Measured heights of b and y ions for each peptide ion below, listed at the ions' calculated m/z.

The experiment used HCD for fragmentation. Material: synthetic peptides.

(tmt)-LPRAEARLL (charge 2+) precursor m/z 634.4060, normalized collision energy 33
245.186	5	y2
343.254	34	b1
401.287	3	y3
463.283	31	y8++
472.324	100	y4
512.317	89	b7++
568.859	22	b8++
596.408	6	b3
667.445	4	b4
672.404	9	y6
796.488	61	b5
867.525	3	b6
925.558	11	y8

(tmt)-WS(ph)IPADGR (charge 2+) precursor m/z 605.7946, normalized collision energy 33
175.119	5	y1
232.140	100	y2
347.167	2	y3
416.250	11	b1
515.257	19	y5
583.248	3	b2
628.341	12	y6
696.332	2	b3
979.449	7	b6

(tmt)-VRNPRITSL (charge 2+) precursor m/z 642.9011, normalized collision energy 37
132.102	11	y1
219.134	37	y2
320.182	15	y3
329.239	27	b1
426.772	100	b5++
483.314	17	b6++
485.340	44	b2
533.838	27	b7++
577.354	54	b8++
599.383	41	b3
686.420	73	y6
696.435	13	b4
800.462	41	y7
956.564	9	y8

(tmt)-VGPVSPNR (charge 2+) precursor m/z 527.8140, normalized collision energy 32
175.119	45	y1
329.239	40	b1
386.215	7	y3
386.260	22	b2
473.247	7	y4
572.315	3	y5
582.381	32	b4
669.413	80	b5
726.389	100	y7
880.509	35	b7

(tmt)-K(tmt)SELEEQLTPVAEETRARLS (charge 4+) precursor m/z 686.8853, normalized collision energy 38
294.218	10	b1++
352.214	26	y6++
402.255	42	b3++
416.735	10	y7++
446.272	6	y4
458.797	16	b4++
516.775	3	y9++
523.318	42	b5++
587.428	6	b1
587.840	58	b6++
614.836	29	y11++
651.869	100	b7++
708.411	29	b8++
721.902	13	y13++
758.935	19	b9++
785.931	10	y14++
803.503	6	b3
850.452	10	y15++
914.974	6	y16++
971.516	3	y17++
1079.553	6	y19++
1228.664	3	y11
1302.731	3	b7

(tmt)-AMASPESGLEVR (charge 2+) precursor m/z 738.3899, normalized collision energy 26
175.119	41	y1
274.187	100	y2
301.207	50	b1
432.248	41	b2
503.285	38	b3
573.336	6	y5
590.317	54	b4
660.367	47	y6
816.412	46	b6
886.463	41	y8
903.444	7	b7
960.466	18	b8
973.495	27	y9
1044.532	32	y10
1073.550	17	b9
1175.573	39	y11
1202.592	71	b10
1301.661	23	b11

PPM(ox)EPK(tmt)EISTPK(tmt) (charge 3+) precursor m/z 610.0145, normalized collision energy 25
195.113	2	b2
237.168	4	y2++
342.148	8	b3
376.276	8	y1
463.254	6	b6++
471.191	24	b4
473.328	39	y2
527.776	31	b7++
574.376	4	y3
584.318	51	b8++
627.834	18	b9++
661.408	53	y4
678.358	22	b10++
679.426	100	y8++
743.948	31	y9++
774.492	16	y5
817.465	20	y10++
865.992	27	y11++

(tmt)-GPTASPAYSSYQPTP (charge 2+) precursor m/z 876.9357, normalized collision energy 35
116.071	45	y1
217.118	31	y2
287.192	10	b1
314.171	45	y3
485.292	17	b3
556.329	47	b4
643.361	100	b5
811.451	89	b7
974.514	41	b8
1061.547	25	b9
1148.578	28	b10
1311.642	17	b11
1439.700	24	b12

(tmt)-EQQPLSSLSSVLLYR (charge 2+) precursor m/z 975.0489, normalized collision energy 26
175.119	26	y1
338.182	8	y2
359.213	34	b1
451.266	6	y3
487.271	28	b2
564.350	7	y4
615.330	100	b3
663.419	3	y5
712.383	3	b4
825.467	15	b5
837.483	7	y7
912.499	10	b6
950.567	5	y8
999.531	7	b7
1037.599	10	y9
1112.615	7	b8
1124.631	14	y10
1237.715	5	y11
1334.768	61	y12
1462.826	11	y13
1498.831	7	b12
1590.885	11	y14
1611.916	2	b13
1774.979	5	b14

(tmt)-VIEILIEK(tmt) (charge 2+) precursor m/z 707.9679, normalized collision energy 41
329.239	69	b1
376.276	45	y1
442.323	40	b2
505.318	42	y2
571.365	100	b3
618.402	36	y3
684.449	49	b4
731.486	36	y4
797.533	56	b5
844.570	8	y5
910.617	15	b6
973.613	12	y6
1039.660	8	b7
1086.697	13	y7

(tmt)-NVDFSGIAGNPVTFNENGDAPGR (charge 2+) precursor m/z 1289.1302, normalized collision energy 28
329.193	24	y3
344.213	9	b1
400.230	100	y4
443.282	10	b2
515.257	2	y5
558.308	55	b3
572.279	4	y6
686.322	11	y7
705.377	14	b4
792.409	12	b5
815.364	3	y8
849.430	8	b6
929.407	9	y9
962.514	26	b7
1033.552	20	b8
1076.476	6	y10
1090.573	10	b9
1177.523	17	y11
1204.616	35	b10
1373.644	30	y13
1400.737	13	b12
1487.687	4	y14
1544.709	10	y15
1615.746	9	y16
1648.853	2	b14